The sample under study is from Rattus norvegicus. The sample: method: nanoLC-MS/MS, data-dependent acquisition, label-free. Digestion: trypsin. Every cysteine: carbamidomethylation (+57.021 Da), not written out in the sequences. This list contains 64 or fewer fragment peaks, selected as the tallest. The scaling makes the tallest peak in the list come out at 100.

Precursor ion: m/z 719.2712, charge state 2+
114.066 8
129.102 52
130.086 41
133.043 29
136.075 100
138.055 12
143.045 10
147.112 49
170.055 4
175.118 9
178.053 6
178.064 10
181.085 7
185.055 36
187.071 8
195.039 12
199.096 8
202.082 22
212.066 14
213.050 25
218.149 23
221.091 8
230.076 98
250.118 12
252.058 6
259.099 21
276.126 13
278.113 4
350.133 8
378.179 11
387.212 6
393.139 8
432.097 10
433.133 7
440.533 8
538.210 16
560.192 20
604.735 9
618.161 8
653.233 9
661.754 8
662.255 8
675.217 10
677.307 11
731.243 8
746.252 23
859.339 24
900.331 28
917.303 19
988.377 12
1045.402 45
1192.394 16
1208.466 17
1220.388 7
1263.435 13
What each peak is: 147.112 is y1 +K; 218.149 is y2 +A; 378.179 is y3 +C; 538.210 is y4 +C; 675.217 is y5 +D[Cation:Na]; 746.252 is y6 +A; 859.339 is y7 +L; 988.377 is y8 +E; 1045.402 is y9 +G; 1208.466 is y10 +Y; 604.735 is y10 2+; 661.754 is y11 2+ +N; 230.076 is b2 +DN; 393.139 is b3 +Y; 900.331 is b8; 1220.388 is b10 +CC; 129.102 is y1-H2O; 130.086 is y1-NH3; 212.066 is b2-H2O; 213.050 is b2-NH3; 433.133 is b4-NH3; 202.082 is a2; 1192.394 is a10; 187.071 is GE internal; 221.091 is YG internal; 250.118 is NY-CO internal; 278.113 is NY internal; 350.133 is YGE internal; 133.043 is C(cam) immonium; 136.075 is Y immonium; 662.255 is y11 2+ 13C
Proposed sequence: DNYGELADCCAK plus a sodium ion in place of a proton (+21.982 Da), site not determined
Chance of being right: 90%
Not ruled out: none
Protein's organism: Rattus norvegicus